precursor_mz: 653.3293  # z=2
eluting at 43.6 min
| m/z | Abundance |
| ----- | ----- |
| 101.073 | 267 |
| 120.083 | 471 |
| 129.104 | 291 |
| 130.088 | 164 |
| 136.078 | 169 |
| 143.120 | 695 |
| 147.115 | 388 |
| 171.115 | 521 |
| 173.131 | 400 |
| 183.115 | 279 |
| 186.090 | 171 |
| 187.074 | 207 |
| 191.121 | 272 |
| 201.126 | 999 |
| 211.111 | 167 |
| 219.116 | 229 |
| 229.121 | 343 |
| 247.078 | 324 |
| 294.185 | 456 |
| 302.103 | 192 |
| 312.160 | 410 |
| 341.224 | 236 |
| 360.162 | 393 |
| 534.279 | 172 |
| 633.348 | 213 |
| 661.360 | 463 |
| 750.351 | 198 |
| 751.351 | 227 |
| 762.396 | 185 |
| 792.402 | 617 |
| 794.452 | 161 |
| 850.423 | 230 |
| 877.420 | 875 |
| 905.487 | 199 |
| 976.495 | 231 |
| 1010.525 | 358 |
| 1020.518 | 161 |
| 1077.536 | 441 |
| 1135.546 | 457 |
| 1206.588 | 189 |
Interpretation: VADDLMTNDALK
How sure: very strong
Not ruled out: nothing close
Modifications: none; Theoretical neutral mass: 1304.6282 Da; Mass error: +12.1 ppm; Share of listed intensity explained: 35%; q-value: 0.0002; Source protein: VIT family protein (C122C_0150, A0ABM9V421); Position in protein: 115-126; Organism: Leuconostoc gasicomitatum; Precursor neutral mass: 1304.644 Da; Order taken from the database: T7-L11
Ion assignments: 143.120: a2+ | 792.402: y7+ | 171.115: b2+ | 661.360: y6+ | 1135.546: y10+ | 360.162: internal DLM | 147.115: y1+ | 129.104: y1-H2O+ | 905.487: y8+ | 302.103: internal ADD | 1206.588: y11+ | 130.088: y1-NH3+ | 1020.518: y9+
Apparently also in the isolation window: EVTVDEVNAAMK/2 at m/z 653.33, with 229.121: b2+ | 534.279: y5+ | 633.348: y6+ | 762.396: y7+ | 877.420: y8+ | 976.495: y9+ | 1077.536: y10+

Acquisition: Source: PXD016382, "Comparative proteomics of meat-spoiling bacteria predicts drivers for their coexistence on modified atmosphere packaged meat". The sample: material: bacterial cells; medium: meat simulation medium; time: exponential growth phase. Proteolysis: trypsin. Fragmentation: HCD; instrument: Q Exactive HF-X.